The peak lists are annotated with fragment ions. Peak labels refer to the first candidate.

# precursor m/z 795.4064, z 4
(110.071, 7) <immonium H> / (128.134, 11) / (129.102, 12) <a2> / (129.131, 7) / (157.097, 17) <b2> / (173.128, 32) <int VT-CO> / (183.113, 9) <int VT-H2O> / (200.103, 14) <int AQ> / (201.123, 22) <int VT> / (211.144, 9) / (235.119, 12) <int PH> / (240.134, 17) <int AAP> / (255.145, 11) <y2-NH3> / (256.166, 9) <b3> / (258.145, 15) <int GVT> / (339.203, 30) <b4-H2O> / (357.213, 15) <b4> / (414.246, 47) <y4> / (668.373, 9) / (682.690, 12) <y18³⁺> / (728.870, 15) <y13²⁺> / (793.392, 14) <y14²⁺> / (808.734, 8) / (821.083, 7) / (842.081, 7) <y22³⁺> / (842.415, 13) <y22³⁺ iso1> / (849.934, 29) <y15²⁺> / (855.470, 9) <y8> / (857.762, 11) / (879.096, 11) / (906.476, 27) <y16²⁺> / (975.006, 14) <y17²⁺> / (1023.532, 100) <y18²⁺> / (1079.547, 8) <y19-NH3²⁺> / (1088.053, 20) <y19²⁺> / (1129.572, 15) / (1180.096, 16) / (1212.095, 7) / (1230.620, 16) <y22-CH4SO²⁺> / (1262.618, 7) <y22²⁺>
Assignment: VGVTVAQTTM[+15.9949]EPHLLEAC[+57.0215]VRDVLNDAAPR - 99%
Theoretical neutral mass: 3177.5911 Da
Error: +1.7 ppm
Explained intensity: 83%
Bonds covered: 13 of 28
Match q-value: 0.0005
Measured neutral mass: 3177.596 Da

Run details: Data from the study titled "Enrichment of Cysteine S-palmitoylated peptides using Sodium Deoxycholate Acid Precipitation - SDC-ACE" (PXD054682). The study covers Acyrthosiphon pisum and Mus musculus. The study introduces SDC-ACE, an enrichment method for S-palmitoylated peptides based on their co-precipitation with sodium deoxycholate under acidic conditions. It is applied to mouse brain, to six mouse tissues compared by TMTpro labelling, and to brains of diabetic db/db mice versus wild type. The sample: material: tissue membrane protein fraction (pooled TMT mix of six tissues); tmt channels: kidney, heart, brain, liver, brown adipose tissue, white adipose tissue (2 replicates each), tissue mixture; extract: SDC-ACE enriched de-palmitoylated peptides; method: TMTpro labelling, high pH RP fractionation, Orbitrap Exploris 480, HCD; fraction: high pH fraction 03. Proteins were cut into peptides with trypsin. Precursor fragmentation: HCD.